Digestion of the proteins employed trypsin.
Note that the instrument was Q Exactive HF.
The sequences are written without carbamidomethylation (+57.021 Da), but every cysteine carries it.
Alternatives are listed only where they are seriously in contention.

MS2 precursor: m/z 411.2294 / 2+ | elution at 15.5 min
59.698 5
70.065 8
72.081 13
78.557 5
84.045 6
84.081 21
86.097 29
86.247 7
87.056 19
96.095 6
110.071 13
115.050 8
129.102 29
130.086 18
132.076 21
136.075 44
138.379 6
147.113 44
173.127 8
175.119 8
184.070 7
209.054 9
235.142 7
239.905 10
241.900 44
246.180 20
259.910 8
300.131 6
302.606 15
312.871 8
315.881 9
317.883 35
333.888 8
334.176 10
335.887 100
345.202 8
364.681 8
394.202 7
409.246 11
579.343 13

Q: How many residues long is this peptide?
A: 7 residues in total.

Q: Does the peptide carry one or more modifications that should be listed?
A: No reportable modification.

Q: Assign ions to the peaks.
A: 147.113 y1, 246.180 y2, 409.246 y3, 579.343 y5, 300.131 b3, 129.102 y1-H2O, 130.086 y1-NH3, 87.056 a1, 334.176 int. GLY, 72.081 imm(V), 84.045 imm(Q-NH3), 84.081 imm(K-NH3), 86.097 imm(L/I), 136.075 imm(Y)

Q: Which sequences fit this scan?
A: NQGLYVK (98%)

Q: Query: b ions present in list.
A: b3.

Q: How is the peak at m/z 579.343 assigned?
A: m/z 579.343 is y5: the last 5 residues (GLYVK), charge 1+.

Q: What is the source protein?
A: Phosphoglucomutase (ASPBRDRAFT_26569, A0A1L9UWS2), residues 480 to 486.